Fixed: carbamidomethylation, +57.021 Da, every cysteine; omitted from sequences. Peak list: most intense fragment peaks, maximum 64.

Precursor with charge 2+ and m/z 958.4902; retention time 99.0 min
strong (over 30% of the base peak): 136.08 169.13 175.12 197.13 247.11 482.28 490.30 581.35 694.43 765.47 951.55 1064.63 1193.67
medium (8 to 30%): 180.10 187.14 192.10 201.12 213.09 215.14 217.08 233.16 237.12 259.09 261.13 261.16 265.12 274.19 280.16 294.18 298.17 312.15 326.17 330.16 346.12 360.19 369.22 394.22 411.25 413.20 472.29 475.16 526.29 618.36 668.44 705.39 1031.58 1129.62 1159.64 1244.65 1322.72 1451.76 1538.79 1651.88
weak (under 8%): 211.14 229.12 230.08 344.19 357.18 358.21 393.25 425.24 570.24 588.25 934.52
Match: YTLSEEEIWAIVAHVR [high]
PTMs: none; Formula: C88H134N22O26; Mass error: -9.4 ppm; Explained intensity: 62%; Cleavages seen: 14 of 15; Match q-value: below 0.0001
Fragment ions: 136.08 = immonium Y, 175.12 = y1, 187.14 = int TL-CO, 197.13 = int TL-H2O, 201.12 = int LS, 215.14 = int TL, 217.08 = int SE, 237.12 = a2, 247.11 = b2-H2O, 259.09 = int EE, 265.12 = b2, 274.19 = y2, 312.15 = int LSE-H2O, 330.16 = int LSE, 346.12 = int SEE, 360.19 = b3-H2O, 394.22 = y3-NH3, 411.25 = y3, 475.16 = int SEEE, 482.28 = y4, 581.35 = y5, 694.43 = y6, 765.47 = y7, 934.52 = y8-NH3, 951.55 = y8, 1064.63 = y9, 1193.67 = y10, 1322.72 = y11, 1451.76 = y12, 1538.79 = y13, 1651.88 = y14
Likely also present: FLPVTIDPDIVSGAPVFK [z=2] - 261.16 = b2, 294.18 = y2, 358.21 = b3, 393.25 = y3, 490.30 = y4, 618.36 = y6, 705.39 = y7, 1129.62 = y11, 1244.65 = y12

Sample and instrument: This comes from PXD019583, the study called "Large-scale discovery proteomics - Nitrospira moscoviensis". The origin of the sample is Nitrospira moscoviensis. Recorded for this sample: run type: fraction series; strain: M-1; genome: NZ_CP011801.1; material: cells; medium: NOB mineral salts medium with nitrite; setting: membrane bioreactor, steady state; extract: soluble protein fraction, high pH reversed-phase fractionated; fraction: high pH fraction 6. Proteolysis was carried out with trypsin. Measured on Q Exactive.